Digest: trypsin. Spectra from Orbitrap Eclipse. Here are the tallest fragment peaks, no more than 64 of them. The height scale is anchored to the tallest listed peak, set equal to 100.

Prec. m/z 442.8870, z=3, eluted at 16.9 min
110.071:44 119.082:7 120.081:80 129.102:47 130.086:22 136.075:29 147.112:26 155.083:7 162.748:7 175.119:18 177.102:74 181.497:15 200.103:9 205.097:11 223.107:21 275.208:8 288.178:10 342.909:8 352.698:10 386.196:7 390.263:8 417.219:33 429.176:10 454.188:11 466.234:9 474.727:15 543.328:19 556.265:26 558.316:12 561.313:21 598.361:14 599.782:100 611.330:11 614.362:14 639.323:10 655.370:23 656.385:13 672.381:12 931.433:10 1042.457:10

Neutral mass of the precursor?
A neutral mass of 1325.639 Da follows from (m/z − 1.00728) × 3.

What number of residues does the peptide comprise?
The peptide has 10 residues.

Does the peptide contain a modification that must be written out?
No reportable modification.

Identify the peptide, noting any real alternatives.
KSYDEEMIRR (prob. 0.99)

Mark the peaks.
Imm-Y (136.075); y1 (175.119); y4^2 (288.178); y5^2 (352.698); y6^2 (417.219); y8^2 (556.265); y4-17 (558.316); y9^2 (599.782); y7-17 (931.433)

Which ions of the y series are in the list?
y1, y4, y5, y6, y8 and y9.